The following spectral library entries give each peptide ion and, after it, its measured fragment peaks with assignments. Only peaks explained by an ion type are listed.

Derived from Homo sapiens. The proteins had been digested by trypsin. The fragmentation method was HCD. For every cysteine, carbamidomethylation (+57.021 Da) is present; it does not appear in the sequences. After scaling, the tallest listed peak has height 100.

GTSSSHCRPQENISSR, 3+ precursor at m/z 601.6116
#1 110.07 [81] imm. H
#2 112.09 [7] imm. R-NH3
#3 131.08 [100] a(2)
#4 141.07 [43] b(2)-H2O
#5 147.08 [17] internal-SS-CO
#6 157.06 [14] internal-SS-H2O
#7 157.11 [4] y(1)-H2O
#8 158.09 [16] y(1)-NH3
#9 159.08 [92] b(2)
#10 161.09 [4] internal-TS-CO
#11 171.08 [5] internal-TS-H2O
#12 175.07 [9] internal-SS
#13 175.12 [46] y(1)
#14 189.09 [4] internal-TS
#15 197.10 [4] internal-SH-CO
#16 225.10 [22] internal-SH
#17 226.12 [5] internal-PQ
#18 228.10 [70] b(3)-H2O
#19 244.09 [7] internal-EN
#20 245.12 [14] y(2)-NH3
#21 262.15 [5] y(2)
#22 312.13 [3] internal-SSH
#23 315.13 [17] b(4)-H2O
#24 332.16 [7] y(3)-NH3
#25 349.18 [25] y(3)
#26 385.13 [5] internal-SHC
#27 399.16 [4] internal-SSSH
#28 462.27 [17] y(4)
#29 529.24 [20] a(6)
#30 539.22 [8] b(6)-H2O
#31 543.78 [5] y(9) 2+
#32 557.23 [19] b(6)
#33 576.31 [36] y(5)
#34 623.80 [7] y(10) 2+
#35 687.34 [6] y(6)-H2O
#36 692.33 [23] y(11) 2+
#37 705.35 [19] y(6)
#38 717.26 [5] b(7)
#39 735.85 [24] y(12) 2+
#40 779.37 [20] y(13) 2+
#41 822.88 [47] y(14) 2+
#42 833.41 [8] y(7)
#43 930.47 [67] y(8)
ID confidence: 0.99

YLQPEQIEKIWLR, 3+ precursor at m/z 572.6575
#1 136.08 [74] imm. Y
#2 175.12 [13] y(1)
#3 199.11 [8] internal-PE-CO
#4 209.09 [5] internal-PE-H2O
#5 215.14 [2] internal-IE-CO
#6 225.12 [3] internal-IE-H2O
#7 227.10 [10] internal-PE
#8 230.11 [2] internal-EQ-CO
#9 240.10 [4] internal-EQ-H2O
#10 242.15 [8] internal-LQ
#11 243.13 [4] internal-IE
#12 249.16 [79] a(2)
#13 258.11 [5] internal-EQ
#14 277.16 [21] b(2)
#15 288.20 [7] y(2)
#16 294.18 [3] y(4) 2+
#17 355.16 [18] internal-QPE
#18 358.23 [1] y(5) 2+
#19 405.21 [6] b(3)
#20 468.25 [5] internal-LQPE
#21 474.28 [25] y(3)
#22 534.33 [4] y(8)-H2O 2+
#23 534.82 [10] y(8)-NH3 2+
#24 543.33 [11] y(8) 2+
#25 587.37 [16] y(4)
#26 597.29 [3] internal-PEQIE
#27 598.85 [7] y(9)-H2O 2+
#28 607.85 [8] y(9) 2+
#29 612.84 [2] b(10)-H2O 2+
#30 647.87 [6] y(10)-NH3 2+
#31 656.38 [100] y(10) 2+
#32 711.40 [61] y(11)-H2O 2+
#33 711.90 [94] y(11)-NH3 2+
#34 715.46 [18] y(5)
#35 720.40 [6] y(11) 2+
#36 776.94 [4] y(12) 2+
#37 844.50 [26] y(6)
#38 957.59 [15] y(7)
#39 1085.65 [11] y(8)
#40 1214.69 [8] y(9)
#41 1311.74 [7] y(10)
ID confidence: 0.99

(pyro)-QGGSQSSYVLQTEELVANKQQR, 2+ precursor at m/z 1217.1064
#1 101.07 [4] imm. Q
#2 136.08 [4] imm. Y
#3 158.09 [2] y(1)-NH3
#4 175.12 [21] y(1)
#5 198.09 [38] a(3)
#6 216.10 [13] internal-SQ
#7 251.10 [4] internal-SY
#8 273.12 [3] internal-GSQ
#9 285.12 [11] a(4)
#10 295.10 [19] b(4)-H2O
#11 303.18 [13] y(2)
#12 313.11 [26] b(4)
#13 320.12 [3] internal-SSY-H2O
#14 330.14 [14] internal-GGSQ
#15 338.14 [4] internal-SSY
#16 413.23 [3] y(3)-H2O
#17 414.21 [3] y(3)-NH3
#18 423.16 [66] b(5)-H2O
#19 431.24 [19] y(3)
#20 437.20 [3] internal-SSYV
#21 441.17 [100] b(5)
#22 510.19 [27] b(6)-H2O
#23 511.18 [16] b(6)-NH3
#24 528.20 [97] b(6)
#25 542.31 [3] y(4)-NH3
#26 559.33 [18] y(4)
#27 597.23 [22] b(7)-H2O
#28 598.22 [3] b(7)-NH3
#29 615.24 [4] b(7)
#30 656.35 [4] y(5)-NH3
#31 673.38 [28] y(5)
#32 727.39 [5] y(6)-NH3
#33 744.41 [75] y(6)
#34 760.29 [58] b(8)-H2O
#35 778.29 [9] b(8)
#36 778.93 [5] y(13) 2+
#37 843.48 [40] y(7)
#38 859.36 [5] b(9)-H2O
#39 860.34 [3] b(9)-NH3
#40 877.37 [21] b(9)
#41 956.57 [30] y(8)
#42 1085.62 [22] y(9)
#43 1214.65 [27] y(10)
#44 1298.66 [4] y(11)-NH3
#45 1315.70 [46] y(11)
#46 1425.74 [5] y(12)-H2O
#47 1426.71 [18] y(12)-NH3
#48 1443.76 [32] y(12)
#49 1539.82 [5] y(13)-NH3
#50 1556.84 [42] y(13)
#51 1655.91 [21] y(14)
#52 1818.95 [4] y(15)
ID confidence: 0.99